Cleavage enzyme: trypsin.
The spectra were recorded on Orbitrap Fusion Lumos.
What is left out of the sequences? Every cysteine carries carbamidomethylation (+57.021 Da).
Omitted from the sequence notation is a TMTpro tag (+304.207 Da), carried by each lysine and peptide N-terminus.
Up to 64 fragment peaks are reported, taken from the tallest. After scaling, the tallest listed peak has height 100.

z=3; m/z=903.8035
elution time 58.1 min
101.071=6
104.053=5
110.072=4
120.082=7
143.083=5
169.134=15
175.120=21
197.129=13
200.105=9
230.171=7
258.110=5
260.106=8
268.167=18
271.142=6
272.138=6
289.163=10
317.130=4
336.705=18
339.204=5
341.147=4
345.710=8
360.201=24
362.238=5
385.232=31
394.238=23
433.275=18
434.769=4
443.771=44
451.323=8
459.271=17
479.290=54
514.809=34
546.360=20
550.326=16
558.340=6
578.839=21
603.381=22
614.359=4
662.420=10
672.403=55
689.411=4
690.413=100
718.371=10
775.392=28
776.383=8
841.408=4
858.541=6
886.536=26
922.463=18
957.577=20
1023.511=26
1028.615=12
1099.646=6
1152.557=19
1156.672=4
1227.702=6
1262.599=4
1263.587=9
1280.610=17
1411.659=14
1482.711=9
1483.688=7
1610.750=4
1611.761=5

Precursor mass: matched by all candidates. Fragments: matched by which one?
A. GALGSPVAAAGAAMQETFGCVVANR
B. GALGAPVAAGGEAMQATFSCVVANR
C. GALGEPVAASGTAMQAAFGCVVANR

Candidate A. For the b and y ions, the match counts are 24 for A, 10 for B and 12 for C.

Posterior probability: 0.99
Ions assigned: {"101.071": "immonium Q", "104.053": "immonium M", "120.082": "immonium F", "143.083": "int. AA", "169.134": "int. PV-CO", "175.120": "y1", "197.129": "int. PV", "200.105": "int. AAG", "258.110": "int. QE", "260.106": "int. MQ", "268.167": "int. PVA", "271.142": "int. AAAG", "272.138": "y2-NH3", "289.163": "y2", "317.130": "int. GCV", "339.204": "int. PVAA", "360.201": "y3", "362.238": "b1", "433.275": "b2", "459.271": "y4", "546.360": "b3", "558.340": "y5", "603.381": "b4", "662.420": "a5", "672.403": "b5-H2O", "690.413": "b5", "718.371": "y6", "775.392": "y7", "858.541": "a7", "886.536": "b7", "922.463": "y8", "957.577": "b8", "1023.511": "y9", "1028.615": "b9", "1099.646": "b10", "1152.557": "y10", "1156.672": "b11", "1227.702": "b12", "1262.599": "y11-H2O", "1263.587": "y11-NH3", "1280.610": "y11", "1411.659": "y12", "1610.750": "y15", "1611.761": "y15 M+1"}